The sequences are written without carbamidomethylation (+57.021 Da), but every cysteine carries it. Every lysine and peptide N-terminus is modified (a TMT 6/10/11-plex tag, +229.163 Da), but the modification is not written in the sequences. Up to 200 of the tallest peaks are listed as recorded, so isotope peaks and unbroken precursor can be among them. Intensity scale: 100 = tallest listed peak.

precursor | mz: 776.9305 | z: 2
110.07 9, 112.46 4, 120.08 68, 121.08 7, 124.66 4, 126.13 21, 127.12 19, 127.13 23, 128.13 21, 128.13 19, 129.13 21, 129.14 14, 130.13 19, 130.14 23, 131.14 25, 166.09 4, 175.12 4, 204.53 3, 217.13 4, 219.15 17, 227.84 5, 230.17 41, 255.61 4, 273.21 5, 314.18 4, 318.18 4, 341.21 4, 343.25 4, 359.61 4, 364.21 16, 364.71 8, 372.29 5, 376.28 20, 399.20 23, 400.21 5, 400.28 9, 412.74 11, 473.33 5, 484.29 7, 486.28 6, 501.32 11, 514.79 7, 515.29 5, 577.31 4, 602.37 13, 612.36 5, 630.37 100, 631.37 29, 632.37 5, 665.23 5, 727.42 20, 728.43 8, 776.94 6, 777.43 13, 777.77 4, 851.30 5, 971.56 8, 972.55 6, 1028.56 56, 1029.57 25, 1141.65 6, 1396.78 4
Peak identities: 120.08 imm F, 121.08 imm F+i, 126.13 reporter, 127.12 reporter, 127.13 reporter, 128.13 reporter, 128.13 reporter, 129.13 reporter, 129.14 reporter, 130.13 reporter, 130.14 reporter, 131.14 reporter, 166.09 y(1), 230.17 tag ion, 318.18 int. FGI, 372.29 a(2), 399.20 int. PPFG, 400.21 int. PPFG+i, 400.28 b(2), 473.33 a(3), 501.32 b(3), 602.37 a(4), 612.36 b(4)-18, 630.37 b(4), 631.37 b(4)+i, 632.37 b(4)+2i, 727.42 b(5), 728.43 b(5)+i, 1028.56 b(8), 1029.57 b(8)+i, 1141.65 b(9)
Match: GITEPPFGIFVF (0.99)
Mods: only the fixed ones
Chemical formula: C75[13C]4H114N13[15N]O18
Source protein: Desmoglein-2 (DSG2, Q14126)
Organism: Homo sapiens
Precursor neutral mass: 1551.846 Da
Specificity: one end was not made by the enzyme
Order taken from the database: G1-I2, P6-G8, F10-V11

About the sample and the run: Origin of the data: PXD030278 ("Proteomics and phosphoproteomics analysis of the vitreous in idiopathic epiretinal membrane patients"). Source organism: Homo sapiens. Recorded for this sample: material: vitreous humor. Digest: trypsin. Run on Orbitrap Exploris 480, fragmented with HCD.